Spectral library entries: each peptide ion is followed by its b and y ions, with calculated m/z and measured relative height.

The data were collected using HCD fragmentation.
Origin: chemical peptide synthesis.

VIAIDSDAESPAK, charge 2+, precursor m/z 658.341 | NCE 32
1103.521 (100) y11
919.400 (64) y9
213.160 (55) b2
284.197 (43) b3
1032.484 (35) y10
804.373 (24) y8
315.203 (22) y3
402.235 (21) y4
602.314 (12) y6
717.341 (7) y7
531.277 (5) y5
1216.606 (3) y12
218.150 (2) y2
147.113 (2) y1
516.746 (2) y10^2+
397.281 (2) b4
512.308 (1) b5

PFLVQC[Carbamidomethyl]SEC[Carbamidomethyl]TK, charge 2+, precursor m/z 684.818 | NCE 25
245.128 (100) b2
358.213 (86) b3
912.355 (62) y7
1011.423 (56) y8
1124.507 (54) y9
784.296 (37) y6
457.281 (30) b4
624.266 (14) y5
1271.576 (13) y10
408.191 (12) y3
585.340 (11) b5
636.292 (8) y10^2+
248.160 (8) y2
147.113 (7) y1
537.234 (6) y4
562.757 (5) y9^2+
745.370 (4) b6
456.681 (3) y7^2+
961.445 (3) b8
1121.475 (2) b9
506.215 (2) y8^2+
832.402 (2) b7
1222.523 (1) b10

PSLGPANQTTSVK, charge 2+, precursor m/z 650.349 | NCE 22
558.306 (100) y11^2+
1002.521 (87) y10
945.500 (78) y9
355.198 (36) b4
1115.605 (28) y11
298.176 (27) b3
185.092 (23) b2
601.822 (22) y12^2+
147.113 (19) y1
1202.638 (17) y12
473.254 (15) y9^2+
501.764 (14) y10^2+
777.410 (12) y7
535.309 (7) y5
663.367 (6) y6
333.213 (5) y3
1054.516 (5) b11
967.484 (5) b10
523.287 (5) b6
1153.585 (5) b12
246.181 (5) y2
866.437 (5) b9
434.261 (4) y4

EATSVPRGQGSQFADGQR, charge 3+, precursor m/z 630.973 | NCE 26
702.342 (100) y13^2+
845.916 (28) y16^2+
693.331 (22) y6
795.393 (21) y15^2+
546.263 (12) y5
751.877 (12) y14^2+
360.199 (6) y3
475.226 (6) y4
201.087 (5) b2
821.390 (3) y7
347.169 (2) y6^2+
965.444 (2) y9
881.435 (2) y17^2+
302.135 (2) b3
488.235 (1) b5
653.816 (1) y12^2+
411.199 (1) y7^2+
175.119 (1) y1
389.167 (1) b4
1070.522 (1) b11
238.117 (1) y4^2+
1150.524 (1) y11
599.794 (1) b12^2+
673.328 (1) b13^2+
273.635 (1) y5^2+

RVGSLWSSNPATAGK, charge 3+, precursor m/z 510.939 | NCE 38
513.314 (100) b5
544.309 (77) y6
400.230 (32) b4
376.219 (28) y4
699.394 (25) b6
275.171 (23) y3
204.134 (22) y2
147.113 (17) y1
272.658 (16) y6^2+
832.416 (15) y9
658.352 (15) y7
447.256 (15) y5
745.384 (12) y8
786.426 (9) b7
873.458 (6) b8
987.501 (5) b9
350.200 (5) b6^2+
687.854 (2) y14^2+
256.177 (2) b2
257.161 (1) b5^2+

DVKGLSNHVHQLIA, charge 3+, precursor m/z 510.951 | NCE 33
608.315 (100) b11^2+
544.286 (67) b10^2+
664.857 (34) b12^2+
203.139 (28) y2
400.219 (10) b4
594.828 (7) y11^2+
950.505 (7) b9
426.222 (7) b8^2+
215.103 (6) b2
513.303 (4) b5
475.756 (4) b9^2+
851.437 (2) b8
466.259 (2) y8^2+
1087.564 (2) b10
343.198 (2) b3
714.378 (1) b7
658.875 (1) y12^2+
581.341 (1) y5
721.399 (1) b13^2+
708.410 (1) y13^2+
316.223 (1) y3
1018.543 (1) y9

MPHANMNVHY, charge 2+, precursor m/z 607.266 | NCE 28
493.219 (100) y8^2+
182.081 (52) y1
541.745 (23) y9^2+
319.140 (20) y2
895.391 (17) b8
848.372 (15) y7
985.431 (11) y8
777.335 (11) y6
516.729 (10) b9^2+
366.159 (7) b3
1082.484 (4) y9
796.323 (4) b7
437.197 (3) b4
229.101 (2) b2

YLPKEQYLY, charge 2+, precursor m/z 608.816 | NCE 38
182.081 (100) y1
759.404 (79) b6
277.155 (52) b2
295.165 (28) y2
940.477 (26) y7
922.467 (14) b7
631.345 (13) b5
502.302 (6) b4
843.425 (6) y6
527.284 (3) y8^2+
458.229 (2) y3
380.205 (2) b6^2+
374.207 (1) b3
470.742 (1) y7^2+
1035.551 (1) b8